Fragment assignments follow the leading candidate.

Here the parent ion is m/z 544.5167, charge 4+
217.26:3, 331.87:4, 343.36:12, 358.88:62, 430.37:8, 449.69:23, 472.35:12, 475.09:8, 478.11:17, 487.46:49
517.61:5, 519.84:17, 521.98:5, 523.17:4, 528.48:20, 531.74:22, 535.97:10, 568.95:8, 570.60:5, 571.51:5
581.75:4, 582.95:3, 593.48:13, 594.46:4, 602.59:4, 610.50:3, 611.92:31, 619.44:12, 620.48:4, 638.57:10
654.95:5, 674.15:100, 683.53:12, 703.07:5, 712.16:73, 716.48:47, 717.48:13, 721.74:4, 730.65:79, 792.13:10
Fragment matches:
472.35 y4
619.44 y5
716.48 y6
358.88 y6^2
654.95 y12^2
683.53 y13^2
712.16 y14^2
792.13 y15^2
430.37 b2
593.48 b3
581.75 b9^2
638.57 b10^2
674.15 b11^2
730.65 b12^2
703.07 y14-18^2
343.36 b1 or y3
594.46 b3 M+1
620.48 y5 M+1
717.48 y6 M+1
Sequences that fit:
#1 [+229.1629]-LSYC[+57.0215]GGGEALAIPFEPAR with a calcium ion in place of two protons (+37.947 Da); the site is not settled - 90%
Organism: Mus musculus
Observed mass: 2174.038 Da

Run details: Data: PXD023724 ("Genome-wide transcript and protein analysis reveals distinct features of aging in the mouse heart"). Source species: Mus musculus. Whole hearts lysed in SDS buffer, reduced/alkylated, methanol/chloroform precipitated, Lys-C/trypsin digested, TMT 10-plex labelled, basic reversed-phase fractionated into 24 fractions, LC-MS/MS on Orbitrap Fusion. Sample details: strain: Diversity Outbred; material: heart; mixed in run: 10 mice of ages 6, 12 and 18 months, both sexes. The digestion used trypsin. Instrument used: Orbitrap Fusion. Fragmentation used: CID. Fragment masses are of low resolution, good to about 0.5 m/z.